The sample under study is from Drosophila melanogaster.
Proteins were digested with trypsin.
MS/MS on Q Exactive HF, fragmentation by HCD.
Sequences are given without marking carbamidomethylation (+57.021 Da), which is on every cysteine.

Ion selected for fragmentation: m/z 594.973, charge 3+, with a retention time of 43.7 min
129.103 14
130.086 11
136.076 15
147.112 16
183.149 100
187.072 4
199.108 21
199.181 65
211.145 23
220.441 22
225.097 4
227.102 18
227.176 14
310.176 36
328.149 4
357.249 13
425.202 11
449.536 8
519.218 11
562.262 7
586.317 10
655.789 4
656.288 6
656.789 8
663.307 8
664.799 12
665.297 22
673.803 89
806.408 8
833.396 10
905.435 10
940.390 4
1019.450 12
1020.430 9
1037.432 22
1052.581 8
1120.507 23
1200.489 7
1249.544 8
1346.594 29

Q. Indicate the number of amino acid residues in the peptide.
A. 15 residues in total.

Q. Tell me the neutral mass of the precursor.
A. 1781.897 Da, obtained as 3 × (m/z − 1.00728).

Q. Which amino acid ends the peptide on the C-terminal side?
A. K = lysine.

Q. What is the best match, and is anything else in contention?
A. IIPIPETNNQTHDYK
Confidence: near certain, 99%
Runners-up: none in contention

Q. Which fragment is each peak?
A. 147.112 [y1]; 310.176 [y2]; 425.202 [y3]; 562.262 [y4]; 663.307 [y5]; 1019.450 [y8]; 1120.507 [y9]; 1249.544 [y10]; 1346.594 [y11]; 673.803 [y11 2+]; 227.176 [b2]; 129.103 [y1-H2O]; 130.086 [y1-NH3]; 664.799 [y11-H2O 2+]; 199.181 [a2]; 183.149 [IP-CO internal]; 199.108 [PE-CO internal]; 211.145 [IP internal]; 227.102 [PE internal]; 328.149 [PET internal]; 136.076 [Imm-Y]

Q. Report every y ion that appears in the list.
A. y1, y2, y3, y4, y5, y8, y9, y10 and y11.

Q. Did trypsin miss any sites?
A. Count: 0.

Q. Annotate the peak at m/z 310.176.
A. The ion y2 gives the peak at m/z 310.176; it corresponds to the last 2 residues (YK), charge 1+.

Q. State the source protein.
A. Large ribosomal subunit protein uL24m (mRpL24, Q9VMY1), residues 182 to 196.